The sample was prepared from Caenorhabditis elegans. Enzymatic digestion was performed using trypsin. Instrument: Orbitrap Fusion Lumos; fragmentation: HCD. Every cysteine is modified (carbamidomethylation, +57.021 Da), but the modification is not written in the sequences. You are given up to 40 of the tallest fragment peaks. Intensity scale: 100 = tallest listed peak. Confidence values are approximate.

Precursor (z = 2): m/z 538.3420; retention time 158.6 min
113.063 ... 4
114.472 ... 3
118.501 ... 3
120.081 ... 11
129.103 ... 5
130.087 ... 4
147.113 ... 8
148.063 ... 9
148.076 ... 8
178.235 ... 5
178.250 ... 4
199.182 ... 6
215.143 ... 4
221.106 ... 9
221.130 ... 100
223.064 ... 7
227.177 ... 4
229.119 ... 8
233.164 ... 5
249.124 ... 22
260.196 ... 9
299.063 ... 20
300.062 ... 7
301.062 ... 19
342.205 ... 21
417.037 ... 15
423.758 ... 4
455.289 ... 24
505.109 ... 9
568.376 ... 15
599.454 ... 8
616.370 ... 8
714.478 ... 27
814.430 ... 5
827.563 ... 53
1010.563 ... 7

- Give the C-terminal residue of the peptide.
  K, that is, lysine.

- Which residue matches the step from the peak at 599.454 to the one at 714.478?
  The distance between the peaks is 115.024, which fits the residue mass of aspartate (D), 115.027.

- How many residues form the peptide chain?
  9 residues in total.

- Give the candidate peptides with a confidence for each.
  TFLDILLIK (very high)

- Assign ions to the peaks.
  {"120.081": "imm F", "129.103": "y1-H2O", "130.087": "y1-NH3", "147.113": "y1", "199.182": "int IL-CO", "221.130": "a2", "227.177": "int IL", "229.119": "int LD", "249.124": "b2", "260.196": "y2", "342.205": "int LDI", "455.289": "int LDIL", "599.454": "y5", "714.478": "y6", "827.563": "y7"}